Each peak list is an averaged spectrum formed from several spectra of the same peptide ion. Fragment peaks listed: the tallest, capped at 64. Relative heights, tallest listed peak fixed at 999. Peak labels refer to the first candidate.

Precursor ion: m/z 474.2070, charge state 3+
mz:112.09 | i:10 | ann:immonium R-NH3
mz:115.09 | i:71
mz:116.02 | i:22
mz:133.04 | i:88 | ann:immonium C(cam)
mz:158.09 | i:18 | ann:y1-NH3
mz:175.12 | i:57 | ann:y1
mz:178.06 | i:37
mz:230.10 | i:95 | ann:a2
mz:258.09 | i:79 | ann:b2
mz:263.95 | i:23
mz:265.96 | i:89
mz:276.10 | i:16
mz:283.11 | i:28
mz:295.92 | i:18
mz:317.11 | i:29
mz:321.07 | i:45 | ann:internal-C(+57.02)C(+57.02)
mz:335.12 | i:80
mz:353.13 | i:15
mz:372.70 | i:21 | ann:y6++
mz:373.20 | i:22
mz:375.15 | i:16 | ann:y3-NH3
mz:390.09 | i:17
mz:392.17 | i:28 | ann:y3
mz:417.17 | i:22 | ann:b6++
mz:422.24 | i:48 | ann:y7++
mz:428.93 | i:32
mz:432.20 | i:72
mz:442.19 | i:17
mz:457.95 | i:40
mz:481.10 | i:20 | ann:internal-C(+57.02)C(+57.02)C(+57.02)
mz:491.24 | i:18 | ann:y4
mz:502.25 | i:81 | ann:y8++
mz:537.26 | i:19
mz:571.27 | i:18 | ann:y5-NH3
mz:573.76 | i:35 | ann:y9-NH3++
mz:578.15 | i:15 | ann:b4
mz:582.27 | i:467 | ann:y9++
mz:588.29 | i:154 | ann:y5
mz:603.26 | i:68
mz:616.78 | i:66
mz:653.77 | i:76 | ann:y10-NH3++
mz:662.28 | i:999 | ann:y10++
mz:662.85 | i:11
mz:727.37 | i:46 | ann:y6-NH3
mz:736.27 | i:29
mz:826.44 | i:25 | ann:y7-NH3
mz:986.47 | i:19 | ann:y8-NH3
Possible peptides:
1. PC(+57.02)C(+57.02)C(+57.02)VRPVC(+57.02)GR (prob. 0.99)
Mods: carbamidomethylation on C2, carbamidomethylation on C3, carbamidomethylation on C4 and carbamidomethylation on C9
Chemical formula: C54H93N21O16S4
Theoretical neutral mass: 1419.5992 Da
Stretches of unproven order: C9-G10

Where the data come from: Sample species: Homo sapiens. Fragmentation was carried out by HCD.